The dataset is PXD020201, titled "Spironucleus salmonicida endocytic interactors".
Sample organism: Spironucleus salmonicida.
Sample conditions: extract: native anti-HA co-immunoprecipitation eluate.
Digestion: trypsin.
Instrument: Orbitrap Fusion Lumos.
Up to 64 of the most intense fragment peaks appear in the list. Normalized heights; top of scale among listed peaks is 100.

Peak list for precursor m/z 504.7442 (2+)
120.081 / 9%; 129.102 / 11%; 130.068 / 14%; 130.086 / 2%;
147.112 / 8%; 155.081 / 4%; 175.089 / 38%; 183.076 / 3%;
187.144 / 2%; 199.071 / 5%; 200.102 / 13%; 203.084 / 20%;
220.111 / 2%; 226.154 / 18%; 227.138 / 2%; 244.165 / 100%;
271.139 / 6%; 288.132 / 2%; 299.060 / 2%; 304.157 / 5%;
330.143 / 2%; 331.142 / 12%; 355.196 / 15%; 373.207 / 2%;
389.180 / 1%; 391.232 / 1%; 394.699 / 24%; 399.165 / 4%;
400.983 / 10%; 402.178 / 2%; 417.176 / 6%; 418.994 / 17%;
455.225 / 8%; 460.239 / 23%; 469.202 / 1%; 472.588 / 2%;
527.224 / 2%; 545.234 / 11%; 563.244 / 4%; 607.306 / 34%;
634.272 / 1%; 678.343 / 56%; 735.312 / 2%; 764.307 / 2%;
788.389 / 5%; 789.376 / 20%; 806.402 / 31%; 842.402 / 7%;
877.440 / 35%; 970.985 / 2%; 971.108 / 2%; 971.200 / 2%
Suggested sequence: MAQAFSEPK (0.99)
Modifications: none; Formula: C44H69N11O14S; Calculated mass: 1007.4746 Da; Share of listed intensity explained: 80%; Backbone bonds with an ion: 8 of 8; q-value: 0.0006; Protein match: Kinase, SCY1 (SS50377_17229, V6LEZ7); Neutral mass: 1007.474 Da
Ions assigned: y1+ 147.112; y2+ 244.165; y3+ 373.207; y4+ 460.239; y5+ 607.306; y5++ 304.157; y6+ 678.343; y7+ 806.402; y8+ 877.440; b2+ 203.084; b3+ 331.142; b4+ 402.178; y1-H2O+ 129.102; y1-NH3+ 130.086; y2-H2O+ 226.154; y2-NH3+ 227.138; y3-H2O+ 355.196; y7-H2O+ 788.389; y7-NH3+ 789.376; y7-H2O++ 394.699; a2+ 175.089; int AQ 200.102; int AQA 271.139; F immonium 120.081